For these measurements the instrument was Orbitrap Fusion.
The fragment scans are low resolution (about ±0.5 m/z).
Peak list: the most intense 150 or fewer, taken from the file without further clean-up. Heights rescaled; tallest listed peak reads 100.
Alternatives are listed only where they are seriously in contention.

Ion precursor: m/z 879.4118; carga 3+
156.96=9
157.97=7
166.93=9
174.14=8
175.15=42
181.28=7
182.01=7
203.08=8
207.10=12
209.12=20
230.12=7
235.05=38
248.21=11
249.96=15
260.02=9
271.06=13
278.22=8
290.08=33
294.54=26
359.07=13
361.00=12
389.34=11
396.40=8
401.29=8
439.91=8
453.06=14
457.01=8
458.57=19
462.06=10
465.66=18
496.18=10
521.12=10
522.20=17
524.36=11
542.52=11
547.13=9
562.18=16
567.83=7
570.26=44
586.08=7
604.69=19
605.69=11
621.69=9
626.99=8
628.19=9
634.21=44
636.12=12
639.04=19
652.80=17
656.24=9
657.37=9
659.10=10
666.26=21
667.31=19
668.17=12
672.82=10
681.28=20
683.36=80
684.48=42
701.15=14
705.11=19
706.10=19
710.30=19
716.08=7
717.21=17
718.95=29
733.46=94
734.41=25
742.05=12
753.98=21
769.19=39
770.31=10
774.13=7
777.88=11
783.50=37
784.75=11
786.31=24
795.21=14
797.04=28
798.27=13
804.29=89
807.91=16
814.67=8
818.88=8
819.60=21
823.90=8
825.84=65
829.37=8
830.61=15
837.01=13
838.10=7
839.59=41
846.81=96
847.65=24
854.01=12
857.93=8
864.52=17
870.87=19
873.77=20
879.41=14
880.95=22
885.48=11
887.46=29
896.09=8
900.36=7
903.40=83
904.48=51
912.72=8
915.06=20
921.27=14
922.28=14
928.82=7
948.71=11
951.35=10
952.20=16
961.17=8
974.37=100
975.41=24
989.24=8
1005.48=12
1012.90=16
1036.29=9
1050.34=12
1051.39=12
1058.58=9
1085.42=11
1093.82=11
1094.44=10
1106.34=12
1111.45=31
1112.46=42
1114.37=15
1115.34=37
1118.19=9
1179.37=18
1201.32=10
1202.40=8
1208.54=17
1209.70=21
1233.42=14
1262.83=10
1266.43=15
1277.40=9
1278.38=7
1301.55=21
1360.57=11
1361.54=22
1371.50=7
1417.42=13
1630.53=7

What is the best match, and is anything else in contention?
(+229.16)-GM(+15.99)SIYPGYM(+15.99)S(+79.97)PHAGYPAGGLLR
Posterior probability: 98%
Close rivals: none

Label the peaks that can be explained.
| m/z | ion |
|---|---|
| 175.15 | y(1) |
| 401.29 | y(3) |
| 586.08 | y(6) |
| 683.36 | y(7) |
| 903.40 | y(9) |
| 974.37 | y(10) |
| 1111.45 | y(11) |
| 1208.54 | y(12) |
| 604.69 | y(12)^2 |
| 1058.58 | y(19)^2 |
| 521.12 | b(3) |
| 634.21 | b(4) |
| 951.35 | b(7) |
| 1114.37 | b(8) |
| 896.09 | b(14)^2 |
| 156.96 | y(1)-18 |
| 271.06 | y(2)-17 |
| 829.37 | y(8)-17 |
| 928.82 | b(15)-98^2 |
| 846.81 | precursor-98^3 |
| 684.48 | y(7) iso1 |
| 904.48 | y(9) iso1 |
| 975.41 | y(10) iso1 |